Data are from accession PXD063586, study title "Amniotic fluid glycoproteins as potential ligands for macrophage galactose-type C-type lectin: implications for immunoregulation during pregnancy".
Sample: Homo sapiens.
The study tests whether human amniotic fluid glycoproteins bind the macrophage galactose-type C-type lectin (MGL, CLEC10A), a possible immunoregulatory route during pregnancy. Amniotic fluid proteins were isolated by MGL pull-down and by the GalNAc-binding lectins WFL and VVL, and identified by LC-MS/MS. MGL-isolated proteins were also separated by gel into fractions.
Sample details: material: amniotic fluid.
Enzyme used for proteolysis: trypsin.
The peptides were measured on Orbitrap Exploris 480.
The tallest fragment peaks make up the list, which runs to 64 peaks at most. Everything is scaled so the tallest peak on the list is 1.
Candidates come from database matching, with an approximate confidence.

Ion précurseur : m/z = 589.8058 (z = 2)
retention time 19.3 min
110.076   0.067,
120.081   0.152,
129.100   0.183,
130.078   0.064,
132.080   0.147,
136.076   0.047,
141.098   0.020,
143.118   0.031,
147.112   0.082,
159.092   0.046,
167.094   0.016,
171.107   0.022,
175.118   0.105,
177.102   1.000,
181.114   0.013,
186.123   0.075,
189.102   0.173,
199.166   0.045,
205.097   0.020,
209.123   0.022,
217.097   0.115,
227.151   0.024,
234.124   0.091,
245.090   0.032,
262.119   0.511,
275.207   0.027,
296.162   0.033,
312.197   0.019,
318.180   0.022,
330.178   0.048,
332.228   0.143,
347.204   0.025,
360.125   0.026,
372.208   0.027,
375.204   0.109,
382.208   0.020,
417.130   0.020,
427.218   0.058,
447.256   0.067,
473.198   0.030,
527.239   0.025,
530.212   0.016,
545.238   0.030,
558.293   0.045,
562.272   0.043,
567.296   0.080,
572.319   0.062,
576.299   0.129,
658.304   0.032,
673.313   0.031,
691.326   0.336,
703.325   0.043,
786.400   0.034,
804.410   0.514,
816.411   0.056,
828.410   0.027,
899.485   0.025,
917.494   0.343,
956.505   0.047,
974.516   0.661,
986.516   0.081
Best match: (+57.02)-FGLLDEDGKK
Confidence: 0.85
Chemical formula: C52H83N13O18 | Mass error: -0.7 ppm | Intensity explained: 69% | Order not shown by the fragments: none
Marked peaks:
ion	m/z
imm(F)	120.081
y1	147.112
a1	177.102
int. GK	186.123
b1	205.097
a2	234.124
b2	262.119
y2	275.207
y3	332.228
a3	347.204
b3	375.204
y4	447.256
y5-H2O	558.293
y5	576.299
y6-H2O	673.313
y6	691.326
y7-H2O	786.400
y7	804.410
y8-H2O	899.485
y8	917.494
y9-H2O	956.505
y9	974.516